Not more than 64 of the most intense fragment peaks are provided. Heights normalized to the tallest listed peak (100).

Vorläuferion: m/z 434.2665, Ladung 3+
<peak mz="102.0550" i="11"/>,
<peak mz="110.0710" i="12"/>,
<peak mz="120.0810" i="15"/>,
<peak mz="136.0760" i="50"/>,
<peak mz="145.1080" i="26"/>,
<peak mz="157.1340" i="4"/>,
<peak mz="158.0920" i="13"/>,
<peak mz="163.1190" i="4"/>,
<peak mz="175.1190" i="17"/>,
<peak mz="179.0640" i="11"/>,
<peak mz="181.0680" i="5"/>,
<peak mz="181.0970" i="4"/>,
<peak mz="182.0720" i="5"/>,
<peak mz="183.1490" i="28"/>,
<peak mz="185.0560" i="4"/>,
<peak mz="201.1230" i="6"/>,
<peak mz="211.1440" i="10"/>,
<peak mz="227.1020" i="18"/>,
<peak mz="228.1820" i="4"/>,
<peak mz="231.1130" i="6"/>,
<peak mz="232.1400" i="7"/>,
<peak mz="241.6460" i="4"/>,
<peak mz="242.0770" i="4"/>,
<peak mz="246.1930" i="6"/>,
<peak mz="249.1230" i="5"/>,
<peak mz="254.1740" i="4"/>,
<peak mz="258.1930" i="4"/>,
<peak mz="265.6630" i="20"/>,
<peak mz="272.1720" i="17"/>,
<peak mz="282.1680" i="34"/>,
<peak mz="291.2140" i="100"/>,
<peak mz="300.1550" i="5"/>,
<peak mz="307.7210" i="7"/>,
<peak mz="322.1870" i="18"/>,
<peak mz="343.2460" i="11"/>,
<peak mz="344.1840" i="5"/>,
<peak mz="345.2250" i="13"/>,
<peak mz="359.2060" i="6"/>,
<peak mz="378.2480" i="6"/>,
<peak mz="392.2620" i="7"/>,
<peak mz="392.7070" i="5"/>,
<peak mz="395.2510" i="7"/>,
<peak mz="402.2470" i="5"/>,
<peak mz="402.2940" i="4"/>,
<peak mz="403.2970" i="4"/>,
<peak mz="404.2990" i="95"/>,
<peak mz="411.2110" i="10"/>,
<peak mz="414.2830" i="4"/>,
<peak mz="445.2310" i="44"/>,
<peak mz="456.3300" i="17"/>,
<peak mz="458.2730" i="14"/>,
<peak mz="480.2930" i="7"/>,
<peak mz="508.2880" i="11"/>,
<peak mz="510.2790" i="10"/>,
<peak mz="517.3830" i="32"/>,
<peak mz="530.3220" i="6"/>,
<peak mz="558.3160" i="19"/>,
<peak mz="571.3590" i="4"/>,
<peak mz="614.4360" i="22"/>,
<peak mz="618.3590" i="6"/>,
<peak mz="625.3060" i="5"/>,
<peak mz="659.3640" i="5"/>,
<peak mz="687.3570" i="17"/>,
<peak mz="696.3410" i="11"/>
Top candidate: [iTRAQ4plex]-HYLEPLLK[iTRAQ4plex]
P(correct): 0.99
Mods: an iTRAQ 4-plex tag on the N-terminus and an iTRAQ 4-plex tag on K8
Mass error: -1.4 ppm
Matched intensity: 61%
Bonds covered: 7 of 7
Neutral mass: 1299.778 Da
Order taken from the database: none
Marked peaks: 291.2140 y1; 404.2990 y2; 136.0760 imm Y; 445.2310 b2; 282.1680 b1; 517.3830 y3; 183.1490 PL-CO internal; 145.1080 intact tag; 614.4360 y4; 558.3160 b3; 227.1020 EP internal; 687.3570 b4; 110.0710 imm H; 102.0550 imm E; 211.1440 PL internal; 307.7210 y4^2; 530.3220 a3; 392.7070 b5^2; 344.1840 b4^2; 659.3640 a4; 254.1740 a1

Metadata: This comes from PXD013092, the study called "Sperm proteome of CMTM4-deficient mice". The analysed material came from Mus musculus. Sample conditions: material: sperm; itraq mix: Cmtm4 knockout and wild type. Proteins were cut into peptides with trypsin. Instrument used: Q Exactive.